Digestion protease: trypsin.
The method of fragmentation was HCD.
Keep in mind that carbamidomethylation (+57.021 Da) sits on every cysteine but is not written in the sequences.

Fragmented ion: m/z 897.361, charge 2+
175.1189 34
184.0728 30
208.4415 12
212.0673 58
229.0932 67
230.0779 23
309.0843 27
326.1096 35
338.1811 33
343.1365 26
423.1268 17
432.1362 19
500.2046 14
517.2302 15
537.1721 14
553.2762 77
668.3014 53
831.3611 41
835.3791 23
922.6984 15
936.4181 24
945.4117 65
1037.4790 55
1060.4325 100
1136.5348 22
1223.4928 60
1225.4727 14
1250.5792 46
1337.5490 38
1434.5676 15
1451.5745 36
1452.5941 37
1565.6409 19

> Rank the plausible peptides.
NNNNNYDNYDNTYR
Estimated probability: 99%
Competing matches: none

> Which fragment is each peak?
y1 at 175.1189, y2 at 338.1811, y4 at 553.2762, y5 at 668.3014, y6 at 831.3611, y7 at 945.4117, y8 at 1060.4325, y9 at 1223.4928, y10 at 1337.5490, y11 at 1451.5745, y12 at 1565.6409, b2 at 229.0932, b3 at 343.1365, y11-NH3 at 1434.5676, b2-NH3 at 212.0673, b3-NH3 at 326.1096, int DN at 230.0779

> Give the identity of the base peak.
The peak at m/z 1060.4325 is assigned to y8, which represents the last 8 residues (DNYDNTYR), charge 1+.

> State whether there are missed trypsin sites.
There are none.

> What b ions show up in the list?
b2 and b3.

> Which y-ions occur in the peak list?
y1, y2, y4, y5, y6, y7, y8, y9, y10, y11 and y12.